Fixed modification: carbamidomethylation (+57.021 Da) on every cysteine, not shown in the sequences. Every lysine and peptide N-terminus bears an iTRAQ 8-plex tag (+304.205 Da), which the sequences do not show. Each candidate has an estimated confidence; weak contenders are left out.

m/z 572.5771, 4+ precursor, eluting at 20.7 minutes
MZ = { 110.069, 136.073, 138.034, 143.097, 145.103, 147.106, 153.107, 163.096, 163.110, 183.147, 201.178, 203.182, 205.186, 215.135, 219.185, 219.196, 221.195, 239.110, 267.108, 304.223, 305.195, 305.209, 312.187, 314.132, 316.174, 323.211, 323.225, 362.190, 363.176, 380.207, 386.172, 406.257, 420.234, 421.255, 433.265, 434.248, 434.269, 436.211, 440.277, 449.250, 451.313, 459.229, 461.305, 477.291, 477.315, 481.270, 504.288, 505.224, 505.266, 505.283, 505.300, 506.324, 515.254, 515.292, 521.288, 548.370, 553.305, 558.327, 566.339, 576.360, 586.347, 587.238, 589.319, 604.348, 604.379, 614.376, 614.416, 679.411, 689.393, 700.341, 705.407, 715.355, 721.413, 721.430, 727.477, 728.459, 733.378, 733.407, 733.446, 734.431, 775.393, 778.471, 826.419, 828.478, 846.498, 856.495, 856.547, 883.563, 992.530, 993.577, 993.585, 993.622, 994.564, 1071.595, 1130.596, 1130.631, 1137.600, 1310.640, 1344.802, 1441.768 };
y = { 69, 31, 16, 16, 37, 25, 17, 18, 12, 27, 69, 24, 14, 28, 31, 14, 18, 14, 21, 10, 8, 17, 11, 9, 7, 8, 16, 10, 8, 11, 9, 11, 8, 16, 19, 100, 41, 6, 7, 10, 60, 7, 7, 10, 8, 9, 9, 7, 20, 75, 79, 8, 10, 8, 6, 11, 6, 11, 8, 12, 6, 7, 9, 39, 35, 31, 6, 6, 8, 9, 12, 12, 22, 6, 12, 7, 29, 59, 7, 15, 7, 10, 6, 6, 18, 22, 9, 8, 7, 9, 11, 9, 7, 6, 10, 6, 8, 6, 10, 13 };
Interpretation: EAVELPLTHHELYK - 99%
Modifications: only the fixed ones
Formula: C91[13C]14H167N25[15N]2O29
Calculated monoisotopic mass: 2286.2833 Da
Matched intensity: 34%
Organism: Arachis hypogaea
Precursor neutral mass: 2286.279 Da
Fragment ions:
Imm-H	110.07
Imm-Y	136.07
a1+	406.26
b1+	434.25
int PLTH	449.25
y1+	451.31
a2+	477.29
y9+++	481.27
b2+	505.30
a3+	576.36
b3-H2O+	586.35
y2+	614.38
int PLTHHE	715.36
y9++	721.41
y3+	727.48
b4+	733.41
b5-H2O+	828.48
b5+	846.50
y4+	856.50
y5+	993.58
y6+	1130.63

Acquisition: Sample species: Arachis hypogaea. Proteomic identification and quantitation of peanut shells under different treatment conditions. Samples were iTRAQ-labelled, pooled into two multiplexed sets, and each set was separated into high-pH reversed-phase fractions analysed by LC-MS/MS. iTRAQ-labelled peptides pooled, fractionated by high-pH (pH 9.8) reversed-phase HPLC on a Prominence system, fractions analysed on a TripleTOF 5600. Sample details: run type: fraction series; material: shell; extract: high-pH reversed-phase peptide fraction; itraq channels: mixed treatment conditions. The sample was digested using trypsin. The instrument was TripleTOF 5600.